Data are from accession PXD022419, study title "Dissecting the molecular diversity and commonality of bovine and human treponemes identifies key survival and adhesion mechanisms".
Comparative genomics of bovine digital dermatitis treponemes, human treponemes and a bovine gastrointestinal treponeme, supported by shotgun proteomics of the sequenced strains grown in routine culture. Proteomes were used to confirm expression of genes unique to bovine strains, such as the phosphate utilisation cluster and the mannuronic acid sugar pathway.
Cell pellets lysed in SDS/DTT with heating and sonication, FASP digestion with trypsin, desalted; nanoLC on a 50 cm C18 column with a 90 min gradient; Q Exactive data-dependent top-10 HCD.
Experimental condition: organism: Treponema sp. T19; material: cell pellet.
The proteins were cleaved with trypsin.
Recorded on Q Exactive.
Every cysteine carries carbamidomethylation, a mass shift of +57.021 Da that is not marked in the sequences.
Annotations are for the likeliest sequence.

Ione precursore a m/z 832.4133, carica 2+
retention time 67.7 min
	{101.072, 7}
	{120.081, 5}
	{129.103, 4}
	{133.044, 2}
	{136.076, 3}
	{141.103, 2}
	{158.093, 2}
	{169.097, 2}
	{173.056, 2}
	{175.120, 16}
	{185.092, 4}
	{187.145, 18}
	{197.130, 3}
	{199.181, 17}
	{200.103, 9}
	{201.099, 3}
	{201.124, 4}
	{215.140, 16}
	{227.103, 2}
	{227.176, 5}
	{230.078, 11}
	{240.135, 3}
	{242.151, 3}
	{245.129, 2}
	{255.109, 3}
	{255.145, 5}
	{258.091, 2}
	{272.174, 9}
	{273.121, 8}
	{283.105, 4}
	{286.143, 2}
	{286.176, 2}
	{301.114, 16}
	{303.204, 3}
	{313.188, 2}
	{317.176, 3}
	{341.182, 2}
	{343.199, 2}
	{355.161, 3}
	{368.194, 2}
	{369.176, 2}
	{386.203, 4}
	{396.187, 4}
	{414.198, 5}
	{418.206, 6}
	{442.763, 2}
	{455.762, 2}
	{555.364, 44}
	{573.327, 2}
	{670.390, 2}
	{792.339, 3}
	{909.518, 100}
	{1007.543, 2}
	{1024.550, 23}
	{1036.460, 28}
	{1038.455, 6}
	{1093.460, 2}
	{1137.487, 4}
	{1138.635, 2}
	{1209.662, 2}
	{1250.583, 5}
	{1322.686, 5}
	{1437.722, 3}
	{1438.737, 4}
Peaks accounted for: 175.12 y1, 418.21 y3, 792.34 y6, 1036.46 y8, 1137.49 y9, 1250.58 y10, 215.14 b2, 286.18 b3, 158.09 y1-NH3, 273.12 y2-NH3, 197.13 b2-H2O, 187.15 a2, 313.19 internal LAQ, 343.20 internal QLT, 101.07 Imm-Q, 120.08 Imm-F
Best hit: TLAQLTPFMQDQDR
Confidence: secure, 99%
Not ruled out: n/a
Mods: none | Molecular formula: C71H114N20O24S | Calculated mass: 1662.8036 Da | Mass error: +5.1 ppm | Bond coverage: 8 of 13 | Measured neutral mass: 1662.812 Da | Order not fixed by the main ion series: T1-L2, P7-F8, M9-D11, Q12-D13